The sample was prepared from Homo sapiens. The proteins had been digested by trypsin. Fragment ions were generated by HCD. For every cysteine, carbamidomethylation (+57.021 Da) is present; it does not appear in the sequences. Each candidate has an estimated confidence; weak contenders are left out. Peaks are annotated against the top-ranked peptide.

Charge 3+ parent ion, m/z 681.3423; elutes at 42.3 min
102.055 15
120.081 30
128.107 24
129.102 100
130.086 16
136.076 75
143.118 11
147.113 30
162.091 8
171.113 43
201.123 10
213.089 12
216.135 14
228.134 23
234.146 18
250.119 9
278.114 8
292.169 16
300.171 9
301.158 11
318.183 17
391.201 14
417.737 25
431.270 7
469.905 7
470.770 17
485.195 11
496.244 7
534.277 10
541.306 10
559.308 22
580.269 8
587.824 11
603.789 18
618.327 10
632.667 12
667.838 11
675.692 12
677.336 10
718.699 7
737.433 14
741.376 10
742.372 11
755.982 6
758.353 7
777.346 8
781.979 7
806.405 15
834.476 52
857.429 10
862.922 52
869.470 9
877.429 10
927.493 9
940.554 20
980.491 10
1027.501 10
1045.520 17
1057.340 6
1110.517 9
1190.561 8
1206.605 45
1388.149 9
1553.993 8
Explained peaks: [(129.10, "y1-H2O"), (136.08, "immonium Y"), (862.92, "y14 2+"), (120.08, "immonium F"), (147.11, "y1"), (559.31, "y5"), (603.79, "y10 2+"), (234.15, "y2"), (318.18, "b2"), (1045.52, "b8-NH3"), (130.09, "y1-NH3"), (102.06, "immonium E"), (216.14, "b3 2+"), (391.20, "int(LNY)"), (667.84, "y11 2+"), (742.37, "b11 2+"), (301.16, "b2-NH3"), (541.31, "y5-H2O"), (300.17, "b2-H2O"), (162.09, "a1"), (431.27, "b3")]
Peptide call: (+42.01)-FKLNYKPEEEYPDLSK (probable)
Modified residues: acetylation on the N-terminus
Calculated mass: 2041.0044 Da
Precursor error: +0.3 ppm
Protein match: Creatine kinase M-type (CKM, P06732)